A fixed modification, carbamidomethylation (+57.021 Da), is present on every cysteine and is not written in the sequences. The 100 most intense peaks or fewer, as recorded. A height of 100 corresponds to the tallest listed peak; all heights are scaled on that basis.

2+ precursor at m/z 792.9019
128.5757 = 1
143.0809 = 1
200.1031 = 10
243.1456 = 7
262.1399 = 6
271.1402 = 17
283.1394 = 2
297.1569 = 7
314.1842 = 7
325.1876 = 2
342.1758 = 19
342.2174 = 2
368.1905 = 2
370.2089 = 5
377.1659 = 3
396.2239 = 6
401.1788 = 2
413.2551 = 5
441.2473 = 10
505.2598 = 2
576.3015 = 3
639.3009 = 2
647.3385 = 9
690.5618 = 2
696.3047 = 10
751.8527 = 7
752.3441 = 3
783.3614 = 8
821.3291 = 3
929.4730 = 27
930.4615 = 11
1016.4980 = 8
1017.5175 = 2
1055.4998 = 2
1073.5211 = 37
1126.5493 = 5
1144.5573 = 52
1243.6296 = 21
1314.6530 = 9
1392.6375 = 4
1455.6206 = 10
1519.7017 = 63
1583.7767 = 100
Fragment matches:
1144.5573	y12
1073.5211	y11
929.4730	y9
1243.6296	y13
342.1758	b5
271.1402	b4
200.1031	b3
441.2473	b6
1314.6530	y14
647.3385	y6
1016.4980	y10
314.1842	a5
243.1456	a4
262.1399	y2
1126.5493	y12-H2O
576.3015	y5
377.1659	y3
283.1394	internal PGQ
505.2598	y4
1055.4998	y11-H2O
143.0809	b2
Potential peptides:
1. AAGAAVAGSPGQAAKDDK	99%
Theoretical neutral mass: 1583.7903 Da; Explained intensity: 50%; Backbone bonds with an ion: 13 of 17; Source protein: SWI/SNF-related matrix-associated actin-dependent regulator of chromatin subfamily E member 1-like isoform X1 (LOC113500358, A0A7E5W8B8); Protein positions: 89-106; Protein's organism: Trichoplusia ni; Precursor neutral mass: 1583.789 Da; Order not fixed by the main ion series: P10-Q12, D17-K18

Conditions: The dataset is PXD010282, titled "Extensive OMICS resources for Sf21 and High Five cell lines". Species in the dataset: Spodoptera frugiperda and Trichoplusia ni. Experimental condition: strain: High Five; material: cells; extract: tryptic peptides, high pH reversed-phase prefractionated; method: MaxQuant Andromeda peak list, HCD FTMS. The enzyme used for digestion was trypsin. Charge deconvolution was applied to those fragments whose charge was readable.